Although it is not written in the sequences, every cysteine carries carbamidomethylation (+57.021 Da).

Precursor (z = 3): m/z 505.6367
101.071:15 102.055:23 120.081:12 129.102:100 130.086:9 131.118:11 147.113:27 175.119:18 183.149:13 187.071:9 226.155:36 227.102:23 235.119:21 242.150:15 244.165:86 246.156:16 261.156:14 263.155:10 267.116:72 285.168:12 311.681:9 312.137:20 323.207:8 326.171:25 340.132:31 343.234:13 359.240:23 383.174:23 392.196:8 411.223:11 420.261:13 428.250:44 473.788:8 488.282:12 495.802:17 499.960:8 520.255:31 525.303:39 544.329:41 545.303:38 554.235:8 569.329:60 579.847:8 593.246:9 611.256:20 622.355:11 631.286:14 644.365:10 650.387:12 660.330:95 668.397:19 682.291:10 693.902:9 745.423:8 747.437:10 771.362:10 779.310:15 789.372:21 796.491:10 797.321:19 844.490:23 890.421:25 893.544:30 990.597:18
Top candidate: KVEPAPPKVPEVPK (fair, 70%); or none of these (speculative, 30%)
Precursor neutral mass: 1513.888 Da
Peak annotations:
101.071 15 ?
102.055 23 imm(E)
120.081 12 ?
129.102 100 y1-H2O
130.086 9 y1-NH3
131.118 11 ?
147.113 27 y1
175.119 18 ?
183.149 13 ?
187.071 9 ?
226.155 36 y2-H2O
227.102 23 ?
235.119 21 ?
242.150 15 ?
244.165 86 y2
246.156 16 ?
261.156 14 ?
263.155 10 b5++
267.116 72 ?
285.168 12 y5++
311.681 9 b6++
312.137 20 ?
323.207 8 int(PPK)
326.171 25 int(VEP)
340.132 31 ?
343.234 13 y3
359.240 23 ?
383.174 23 ?
392.196 8 ?
411.223 11 ?
420.261 13 ?
428.250 44 ?
473.788 8 b9++
488.282 12 ?
495.802 17 y9++
499.960 8 p-NH3+++
520.255 31 ?
525.303 39 b5
544.329 41 ?
545.303 38 ?
554.235 8 ?
569.329 60 y5
579.847 8 y11++
593.246 9 ?
611.256 20 ?
622.355 11 b6
631.286 14 ?
644.365 10 y12++
650.387 12 y6-H2O
660.330 95 ?
668.397 19 y6
682.291 10 ?
693.902 9 y13++
745.423 8 ?
747.437 10 ?
771.362 10 ?
779.310 15 ?
789.372 21 ?
796.491 10 y7
797.321 19 ?
844.490 23 ?
890.421 25 ?
893.544 30 y8
990.597 18 y9

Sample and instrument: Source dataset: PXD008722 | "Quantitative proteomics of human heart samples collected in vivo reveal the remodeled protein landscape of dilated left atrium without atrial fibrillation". Sample origin: Homo sapiens. Sample conditions: material: right atrium biopsy; clinical group: mitral valve regurgitation; fraction: 7. Digestion of the proteins employed trypsin. Run on Q Exactive, fragmented with HCD.